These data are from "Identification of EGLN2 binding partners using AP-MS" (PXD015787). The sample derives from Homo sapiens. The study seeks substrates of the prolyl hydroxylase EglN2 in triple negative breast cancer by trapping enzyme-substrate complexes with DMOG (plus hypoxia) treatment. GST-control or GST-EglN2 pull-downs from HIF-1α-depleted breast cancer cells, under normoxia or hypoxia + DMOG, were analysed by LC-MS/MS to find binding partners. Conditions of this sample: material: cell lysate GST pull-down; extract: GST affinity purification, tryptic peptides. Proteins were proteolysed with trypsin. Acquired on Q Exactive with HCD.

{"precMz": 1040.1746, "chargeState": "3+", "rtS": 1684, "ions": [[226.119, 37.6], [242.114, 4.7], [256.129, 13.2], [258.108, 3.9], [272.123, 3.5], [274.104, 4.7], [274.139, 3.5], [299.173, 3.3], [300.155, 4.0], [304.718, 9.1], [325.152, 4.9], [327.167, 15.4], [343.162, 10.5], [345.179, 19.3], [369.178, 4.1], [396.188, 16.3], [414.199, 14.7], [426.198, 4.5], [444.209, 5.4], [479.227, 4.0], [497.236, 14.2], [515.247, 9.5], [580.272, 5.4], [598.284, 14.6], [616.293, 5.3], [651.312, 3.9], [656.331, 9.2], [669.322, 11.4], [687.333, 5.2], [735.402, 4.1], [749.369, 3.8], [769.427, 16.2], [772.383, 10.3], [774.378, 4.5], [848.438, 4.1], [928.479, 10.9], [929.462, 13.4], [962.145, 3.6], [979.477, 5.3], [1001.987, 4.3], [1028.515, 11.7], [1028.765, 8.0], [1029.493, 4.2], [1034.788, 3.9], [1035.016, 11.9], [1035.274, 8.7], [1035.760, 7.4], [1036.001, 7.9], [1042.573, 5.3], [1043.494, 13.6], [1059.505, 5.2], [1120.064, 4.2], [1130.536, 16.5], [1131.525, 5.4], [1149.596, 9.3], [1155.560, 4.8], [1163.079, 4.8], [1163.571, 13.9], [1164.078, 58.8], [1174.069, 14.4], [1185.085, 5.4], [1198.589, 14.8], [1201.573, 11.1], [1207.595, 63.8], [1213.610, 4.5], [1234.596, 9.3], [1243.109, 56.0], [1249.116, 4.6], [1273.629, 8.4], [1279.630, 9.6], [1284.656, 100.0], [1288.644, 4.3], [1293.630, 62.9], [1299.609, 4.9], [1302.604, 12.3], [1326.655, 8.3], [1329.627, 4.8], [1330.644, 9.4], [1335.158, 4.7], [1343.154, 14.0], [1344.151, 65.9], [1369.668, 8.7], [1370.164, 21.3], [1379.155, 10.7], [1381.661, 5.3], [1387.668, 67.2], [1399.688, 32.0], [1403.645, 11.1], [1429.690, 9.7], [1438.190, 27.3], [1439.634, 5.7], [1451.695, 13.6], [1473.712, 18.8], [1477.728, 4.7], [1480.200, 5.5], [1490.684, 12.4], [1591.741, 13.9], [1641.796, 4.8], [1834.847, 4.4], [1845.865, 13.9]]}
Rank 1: ATATSTTASPLRDGFGGQDGGELRPLQSEGAA (confidence 99%)
Monoisotopic mass: 3117.4963 Da | Mass error: +1.8 ppm | Matched intensity: 65% | Backbone bonds with an ion: 17 of 31 | Neutral mass: 3117.502 Da | Specificity: one end was not made by the enzyme | Stretches of unproven order: A1-T2, P10-D13, G20-L23, P25-Q27, S28-A32
Fragment assignments: 226.119 is b3-H2O; 256.129 is int(ASP); 258.108 is int(EGA); 274.104 is int(SEG); 274.139 is int(TAT); 300.155 is int(GEL); 327.167 is b4-H2O; 345.179 is b4; 414.199 is b5-H2O; 515.247 is b6-H2O; 616.293 is b7-H2O; 687.333 is b8-H2O; 772.383 is y8; 774.378 is b9-H2O; 928.479 is y9; 1155.560 is y23-NH3++; 1164.078 is y23++; 1174.069 is b24++; 1198.589 is y24-H2O++; 1207.595 is y24++; 1213.610 is b25-H2O++; 1234.596 is y25-NH3++; 1243.109 is y25++; 1273.629 is b13; 1284.656 is y13; 1293.630 is y26++; 1330.644 is b14; 1335.158 is y27-H2O++; 1343.154 is b27++; 1344.151 is y27++; 1379.155 is y28-NH3++; 1381.661 is y14-H2O; 1387.668 is y28++; 1399.688 is y14; 1429.690 is y29-NH3++; 1438.190 is y29++; 1473.712 is y30++; 1477.728 is b15; 1591.741 is b17; 1641.796 is y17; 1834.847 is b19; 1845.865 is y19